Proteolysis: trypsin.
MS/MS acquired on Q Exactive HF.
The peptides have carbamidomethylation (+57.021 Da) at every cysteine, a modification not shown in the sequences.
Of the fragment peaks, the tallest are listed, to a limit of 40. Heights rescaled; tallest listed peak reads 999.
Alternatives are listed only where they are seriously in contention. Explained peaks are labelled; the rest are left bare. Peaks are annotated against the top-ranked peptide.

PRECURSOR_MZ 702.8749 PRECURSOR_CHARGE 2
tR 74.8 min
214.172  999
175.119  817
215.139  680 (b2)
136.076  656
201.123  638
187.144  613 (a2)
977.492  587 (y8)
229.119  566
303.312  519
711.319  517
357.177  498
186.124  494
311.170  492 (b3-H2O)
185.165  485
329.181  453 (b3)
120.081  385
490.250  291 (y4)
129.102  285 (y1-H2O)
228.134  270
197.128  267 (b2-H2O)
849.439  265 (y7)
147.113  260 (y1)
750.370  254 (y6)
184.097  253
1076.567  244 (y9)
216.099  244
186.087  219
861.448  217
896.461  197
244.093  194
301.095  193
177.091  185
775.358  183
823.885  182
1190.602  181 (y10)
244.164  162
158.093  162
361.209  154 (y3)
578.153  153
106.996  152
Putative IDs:
1) ITNVQVIM[+15.9949]EVDK [0.99]
Mods: oxidation on M8
Calculated monoisotopic mass: 1403.7330 Da
Precursor mass error: +1.6 ppm
Bond coverage: 8 of 11
Neutral mass: 1403.735 Da
Stretches of unproven order: I1-T2, I7-M8, V10-D11